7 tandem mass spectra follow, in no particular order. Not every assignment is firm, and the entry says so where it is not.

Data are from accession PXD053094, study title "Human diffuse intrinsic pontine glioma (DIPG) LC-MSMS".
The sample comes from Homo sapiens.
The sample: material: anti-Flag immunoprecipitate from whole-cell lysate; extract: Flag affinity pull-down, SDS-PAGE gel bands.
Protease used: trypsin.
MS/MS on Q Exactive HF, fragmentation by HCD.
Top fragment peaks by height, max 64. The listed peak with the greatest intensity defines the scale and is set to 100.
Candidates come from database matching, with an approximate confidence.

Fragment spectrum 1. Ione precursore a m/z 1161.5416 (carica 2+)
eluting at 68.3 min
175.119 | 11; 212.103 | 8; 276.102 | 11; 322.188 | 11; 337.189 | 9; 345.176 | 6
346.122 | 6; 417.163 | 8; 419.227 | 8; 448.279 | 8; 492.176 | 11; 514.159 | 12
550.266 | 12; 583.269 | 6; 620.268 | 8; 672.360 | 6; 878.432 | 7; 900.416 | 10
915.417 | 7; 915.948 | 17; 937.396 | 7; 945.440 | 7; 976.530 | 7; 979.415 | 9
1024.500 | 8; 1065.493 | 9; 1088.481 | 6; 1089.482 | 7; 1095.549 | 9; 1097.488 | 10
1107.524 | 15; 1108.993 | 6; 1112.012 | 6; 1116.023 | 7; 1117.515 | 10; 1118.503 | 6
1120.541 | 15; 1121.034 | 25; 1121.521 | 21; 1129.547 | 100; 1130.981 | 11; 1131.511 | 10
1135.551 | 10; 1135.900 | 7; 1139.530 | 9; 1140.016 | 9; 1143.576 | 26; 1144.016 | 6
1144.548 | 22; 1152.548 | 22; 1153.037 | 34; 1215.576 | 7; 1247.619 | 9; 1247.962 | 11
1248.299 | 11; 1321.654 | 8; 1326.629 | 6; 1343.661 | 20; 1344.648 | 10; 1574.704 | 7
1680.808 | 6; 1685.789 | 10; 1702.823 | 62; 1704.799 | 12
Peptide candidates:
  M(ox)QTDKPFDQTTISLQMGTNK with a sodium ion in place of a proton (+21.982 Da); the site is not settled - 40%
Ions assigned: y4 (419.227); y5 (550.266); y8 (878.432); y12 (1321.654); y15 (1702.823); y16²⁺ (915.948); b2 (276.102); b4 (492.176); b5 (620.268); b19²⁺ (1088.481); y3-NH3 (345.176); y15-NH3 (1685.789); b2-CH4SO (212.103); b8-CH4SO (937.396); prec-H2O²⁺ (1152.548); prec-NH3²⁺ (1153.037)

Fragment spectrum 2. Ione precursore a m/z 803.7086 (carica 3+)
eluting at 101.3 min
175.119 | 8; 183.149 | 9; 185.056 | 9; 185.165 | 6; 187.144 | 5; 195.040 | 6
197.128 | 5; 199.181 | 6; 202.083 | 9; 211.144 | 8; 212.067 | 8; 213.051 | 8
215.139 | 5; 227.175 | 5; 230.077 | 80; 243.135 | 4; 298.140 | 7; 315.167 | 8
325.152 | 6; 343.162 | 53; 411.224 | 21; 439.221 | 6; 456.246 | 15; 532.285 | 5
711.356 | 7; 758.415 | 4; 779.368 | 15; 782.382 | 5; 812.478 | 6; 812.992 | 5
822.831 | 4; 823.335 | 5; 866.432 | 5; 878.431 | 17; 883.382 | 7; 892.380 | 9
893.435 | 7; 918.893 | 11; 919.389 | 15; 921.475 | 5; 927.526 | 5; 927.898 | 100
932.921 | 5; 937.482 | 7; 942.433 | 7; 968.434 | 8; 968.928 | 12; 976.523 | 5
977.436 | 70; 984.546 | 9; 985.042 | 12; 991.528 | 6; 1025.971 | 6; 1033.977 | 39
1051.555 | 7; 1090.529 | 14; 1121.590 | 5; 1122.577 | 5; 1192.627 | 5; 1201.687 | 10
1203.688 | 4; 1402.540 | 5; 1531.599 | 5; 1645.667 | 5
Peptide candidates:
  DNLIVPILEEEVQNSVSGESEA + a calcium ion in place of two protons (+37.947 Da) (site open) - 40%
Ions assigned: y13 (1402.540); b2 (230.077); b3 (343.162); b4 (456.246); b2-H2O (212.067); b2-NH3 (213.051); b3-H2O (325.152); b4-NH3 (439.221); a2 (202.083); a3 (315.167); PILEEE internal (711.356)

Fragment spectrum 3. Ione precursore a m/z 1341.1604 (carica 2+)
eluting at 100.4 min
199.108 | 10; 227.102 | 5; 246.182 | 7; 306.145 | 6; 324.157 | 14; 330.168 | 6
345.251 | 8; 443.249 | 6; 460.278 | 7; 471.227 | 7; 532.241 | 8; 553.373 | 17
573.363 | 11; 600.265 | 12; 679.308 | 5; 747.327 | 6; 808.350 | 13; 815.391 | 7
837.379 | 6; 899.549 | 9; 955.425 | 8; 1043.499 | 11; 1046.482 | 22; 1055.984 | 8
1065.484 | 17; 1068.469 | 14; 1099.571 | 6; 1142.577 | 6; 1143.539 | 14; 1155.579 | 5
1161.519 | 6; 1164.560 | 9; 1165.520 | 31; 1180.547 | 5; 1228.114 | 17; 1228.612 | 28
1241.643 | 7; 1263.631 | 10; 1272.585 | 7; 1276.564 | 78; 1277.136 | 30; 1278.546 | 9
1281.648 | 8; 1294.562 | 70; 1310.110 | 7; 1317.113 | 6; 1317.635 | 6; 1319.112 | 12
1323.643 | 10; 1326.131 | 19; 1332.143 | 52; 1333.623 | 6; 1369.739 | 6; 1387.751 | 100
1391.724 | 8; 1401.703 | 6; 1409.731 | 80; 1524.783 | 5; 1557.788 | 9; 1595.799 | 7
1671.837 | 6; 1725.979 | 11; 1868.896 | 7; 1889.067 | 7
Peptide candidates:
  EPPPEFEFIADPPSISAFDLDVVK and a sodium ion in place of a proton (+21.982 Da), position not fixed by the fragments - 40%
Ions assigned: y2 (246.182); y3 (345.251); y4 (460.278); y5 (573.363); y13 (1387.751); y15 (1595.799); y22²⁺ (1228.114); b2 (227.102); b3 (324.157); b11 (1294.562); y4-NH3 (443.249); y13-H2O (1369.739); b3-H2O (306.145); b5-H2O (532.241); b6-H2O (679.308); b7-H2O (808.350); b8-H2O (955.425); b11-H2O (1276.564); a2 (199.108); prec-H2O²⁺ (1332.143); PPEF internal (471.227); PPEFE internal (600.265); y22²⁺ M+1 (1228.612)

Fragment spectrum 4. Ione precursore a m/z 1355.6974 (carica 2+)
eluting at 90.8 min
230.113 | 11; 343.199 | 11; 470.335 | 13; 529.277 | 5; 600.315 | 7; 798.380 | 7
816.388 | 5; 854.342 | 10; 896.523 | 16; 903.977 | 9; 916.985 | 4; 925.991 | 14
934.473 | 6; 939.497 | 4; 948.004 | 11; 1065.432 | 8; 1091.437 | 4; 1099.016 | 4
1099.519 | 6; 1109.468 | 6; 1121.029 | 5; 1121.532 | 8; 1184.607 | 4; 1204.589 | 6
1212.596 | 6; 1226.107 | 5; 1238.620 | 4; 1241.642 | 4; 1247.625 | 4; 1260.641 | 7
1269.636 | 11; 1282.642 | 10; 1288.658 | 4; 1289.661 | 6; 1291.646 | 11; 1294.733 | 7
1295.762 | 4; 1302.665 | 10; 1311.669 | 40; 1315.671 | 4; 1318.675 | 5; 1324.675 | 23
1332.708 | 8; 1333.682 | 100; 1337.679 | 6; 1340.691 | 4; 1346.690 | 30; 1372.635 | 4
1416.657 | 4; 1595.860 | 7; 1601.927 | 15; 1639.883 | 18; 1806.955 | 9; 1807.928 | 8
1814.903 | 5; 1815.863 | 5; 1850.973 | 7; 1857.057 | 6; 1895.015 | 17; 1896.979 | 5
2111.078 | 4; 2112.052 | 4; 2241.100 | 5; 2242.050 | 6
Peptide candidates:
  TQLWASEPGTPPLPTSLPSQNPILK with a potassium ion in place of a proton (+37.956 Da) (unlocalised) - 40%
Ions assigned: y4 (470.335); y8 (896.523); y12 (1294.733); y15 (1601.927); y18 (1857.057); y20 (2111.078); y22²⁺ (1184.607); b2 (230.113); b3 (343.199); b4 (529.277); b5 (600.315); b7 (854.342); b10 (1109.468); b13 (1416.657); prec-H2O²⁺ (1346.690)

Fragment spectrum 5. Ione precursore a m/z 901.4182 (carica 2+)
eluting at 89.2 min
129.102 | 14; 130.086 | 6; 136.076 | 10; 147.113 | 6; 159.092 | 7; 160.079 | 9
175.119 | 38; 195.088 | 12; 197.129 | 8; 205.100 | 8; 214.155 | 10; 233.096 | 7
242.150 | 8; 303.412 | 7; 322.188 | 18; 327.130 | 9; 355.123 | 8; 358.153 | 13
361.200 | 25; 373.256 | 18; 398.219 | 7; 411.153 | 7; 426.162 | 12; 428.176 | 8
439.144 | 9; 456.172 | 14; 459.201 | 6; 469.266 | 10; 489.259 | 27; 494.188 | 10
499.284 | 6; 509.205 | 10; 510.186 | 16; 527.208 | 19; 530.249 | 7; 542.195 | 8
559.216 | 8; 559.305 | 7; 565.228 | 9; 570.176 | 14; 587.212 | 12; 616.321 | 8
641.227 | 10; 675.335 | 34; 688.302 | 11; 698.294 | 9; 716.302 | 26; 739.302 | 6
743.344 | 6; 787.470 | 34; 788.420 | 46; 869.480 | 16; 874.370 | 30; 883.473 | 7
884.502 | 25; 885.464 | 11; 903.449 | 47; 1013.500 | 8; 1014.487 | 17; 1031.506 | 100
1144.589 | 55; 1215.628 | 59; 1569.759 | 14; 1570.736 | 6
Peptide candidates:
  MTD(-h2o)QEAIQDLWQWR - 60%
  MTDQE(-h2o)AIQDLWQWR - 25%
Ions assigned, assuming the first: y1 (175.119); y2 (361.200); y3 (489.259); y4 (675.335); y5 (788.420); y6 (903.449); y7 (1031.506); y8 (1144.589); y9 (1215.628); y12 (1569.759); b2 (233.096); b5 (587.212); y7-H2O (1013.500); y7-NH3 (1014.487); b6-NH3 (641.227); a2 (205.100); a5 (559.216); IQ-CO internal (214.155); IQ internal (242.150); TD(-h2o)Q internal (327.130); D(-h2o)QE internal (355.123); D(-h2o)QEA internal (426.162); TD(-h2o)QE internal (456.172); imm W (159.092)

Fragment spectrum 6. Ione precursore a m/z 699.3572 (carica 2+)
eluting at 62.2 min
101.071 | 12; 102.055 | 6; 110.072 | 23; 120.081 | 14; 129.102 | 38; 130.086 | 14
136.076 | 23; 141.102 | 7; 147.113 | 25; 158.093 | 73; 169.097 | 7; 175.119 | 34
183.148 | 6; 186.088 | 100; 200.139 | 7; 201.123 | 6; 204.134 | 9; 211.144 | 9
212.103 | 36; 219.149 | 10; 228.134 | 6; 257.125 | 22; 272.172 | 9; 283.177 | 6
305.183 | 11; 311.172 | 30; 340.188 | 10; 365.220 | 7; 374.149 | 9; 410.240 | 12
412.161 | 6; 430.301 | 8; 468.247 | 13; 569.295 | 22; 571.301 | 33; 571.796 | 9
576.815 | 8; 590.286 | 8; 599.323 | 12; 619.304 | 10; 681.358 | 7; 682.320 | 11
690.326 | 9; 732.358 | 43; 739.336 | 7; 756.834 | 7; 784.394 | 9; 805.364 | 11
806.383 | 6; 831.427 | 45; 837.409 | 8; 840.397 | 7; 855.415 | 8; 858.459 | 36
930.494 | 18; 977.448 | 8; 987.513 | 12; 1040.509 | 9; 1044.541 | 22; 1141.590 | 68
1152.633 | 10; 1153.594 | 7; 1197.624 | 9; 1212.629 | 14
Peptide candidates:
  (cam)-GAAPNVVYTYTGK - 70%
Ions assigned: y1 (147.113); y2 (204.134); y3 (305.183); y4 (468.247); y5 (569.295); y6 (732.358); y7 (831.427); y8 (930.494); y9 (1044.541); y10 (1141.590); y10²⁺ (571.301); y11 (1212.629); b2 (186.088); b3 (257.125); y1-H2O (129.102); y1-NH3 (130.086); a2 (158.093); AP-CO internal (141.102); AP internal (169.097); PN internal (212.103); PNV internal (311.172); PNVV internal (410.240); imm Y (136.076)

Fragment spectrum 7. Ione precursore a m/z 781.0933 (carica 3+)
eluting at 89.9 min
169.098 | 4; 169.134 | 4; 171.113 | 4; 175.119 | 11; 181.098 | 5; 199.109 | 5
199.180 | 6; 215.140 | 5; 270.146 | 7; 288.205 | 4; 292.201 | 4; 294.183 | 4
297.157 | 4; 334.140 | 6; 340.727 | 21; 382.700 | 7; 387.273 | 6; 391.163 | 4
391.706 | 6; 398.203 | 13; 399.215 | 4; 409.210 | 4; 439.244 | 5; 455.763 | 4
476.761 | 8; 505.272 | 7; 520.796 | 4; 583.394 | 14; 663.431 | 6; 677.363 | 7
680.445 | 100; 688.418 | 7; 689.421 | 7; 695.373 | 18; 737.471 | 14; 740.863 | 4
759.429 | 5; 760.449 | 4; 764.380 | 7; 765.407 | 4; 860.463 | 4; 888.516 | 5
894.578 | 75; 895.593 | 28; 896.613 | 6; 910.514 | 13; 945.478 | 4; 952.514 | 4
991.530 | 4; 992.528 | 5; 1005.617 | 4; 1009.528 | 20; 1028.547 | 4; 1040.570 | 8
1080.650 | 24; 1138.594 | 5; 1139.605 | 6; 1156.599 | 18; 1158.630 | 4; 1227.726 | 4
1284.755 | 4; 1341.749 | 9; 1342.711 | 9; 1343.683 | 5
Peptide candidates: not identified